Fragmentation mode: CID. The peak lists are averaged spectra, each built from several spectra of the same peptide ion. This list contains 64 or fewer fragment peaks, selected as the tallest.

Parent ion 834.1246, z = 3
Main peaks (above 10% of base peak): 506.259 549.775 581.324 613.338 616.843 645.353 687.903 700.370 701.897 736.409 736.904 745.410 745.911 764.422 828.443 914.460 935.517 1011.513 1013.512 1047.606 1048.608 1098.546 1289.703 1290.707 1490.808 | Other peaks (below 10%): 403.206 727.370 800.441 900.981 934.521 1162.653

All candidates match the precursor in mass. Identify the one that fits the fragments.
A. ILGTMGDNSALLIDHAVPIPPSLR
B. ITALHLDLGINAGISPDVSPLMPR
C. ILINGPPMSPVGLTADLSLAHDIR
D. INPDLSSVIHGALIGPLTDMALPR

Choice B, ITALHLDLGINAGISPDVSPLMPR.

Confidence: almost certain, 99%
Fragment assignments: 403.206 [y3+], 506.259 [y9++], 549.775 [y10++], 581.324 [b11++], 613.338 [y5+], 616.843 [b12++], 645.353 [b13++], 700.370 [y6+], 701.897 [b14++], 727.370 [y14++], 736.409 [b15-H2O++], 736.904 [b15-NH3++], 745.410 [b15++], 745.911 [b15++ 13C], 764.422 [b7+], 828.443 [precursor-NH3+++], 900.981 [b18++], 914.460 [y8+], 934.521 [b9+], 1011.513 [y9+], 1047.606 [b10+], 1098.546 [y10+], 1289.703 [b13+], 1290.707 [b13+ 13C]